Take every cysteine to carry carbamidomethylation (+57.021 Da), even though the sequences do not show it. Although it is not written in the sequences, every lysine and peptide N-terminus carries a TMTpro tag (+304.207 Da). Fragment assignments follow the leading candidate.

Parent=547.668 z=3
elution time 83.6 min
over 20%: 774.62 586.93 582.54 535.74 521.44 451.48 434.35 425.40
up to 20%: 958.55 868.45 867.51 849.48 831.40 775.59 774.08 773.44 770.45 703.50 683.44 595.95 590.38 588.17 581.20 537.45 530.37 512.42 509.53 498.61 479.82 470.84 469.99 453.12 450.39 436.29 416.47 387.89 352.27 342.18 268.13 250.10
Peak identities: y(3)++ at 342.18; b(4)++ at 352.27; b(5)++ at 387.89; y(5)-H2O++ at 425.40; y(5)++ at 434.35; b(6)++ at 436.29; y(1) at 451.48; y(6)++ at 469.99; b(7)++ at 479.82; b(8)-H2O++ at 521.44; b(8)++ at 530.37; y(2) at 582.54; b(9)-H2O++ at 586.93; b(3) at 590.38; b(9)++ at 595.95; y(3) at 683.44; b(4) at 703.50; y(4) at 770.45; b(5) at 774.62; b(5) 13C at 775.59; y(5) at 867.51; y(5) 13C at 868.45; b(7) at 958.55
Ranking: {"ITALAPSTMK": 0.99}
Molecular formula: C61[13C]14H131N13[15N]4O20S
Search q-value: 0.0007
Order taken from the database: I1-A3

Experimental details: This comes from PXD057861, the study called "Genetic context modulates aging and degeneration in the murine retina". The sample analysed here came from Mus musculus. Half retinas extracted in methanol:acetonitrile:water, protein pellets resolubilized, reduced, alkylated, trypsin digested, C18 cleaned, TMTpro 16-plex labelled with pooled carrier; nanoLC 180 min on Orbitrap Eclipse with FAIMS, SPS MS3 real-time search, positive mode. The sample: material: retina; mixed conditions: nine mouse strains at 4, 12 and 18 months, both sexes, plus pooled carrier channel. Peptides were generated by digestion with trypsin. Fragment spectra were generated by CID and measured on Orbitrap Eclipse. The fragment scans are low resolution (about ±0.5 m/z).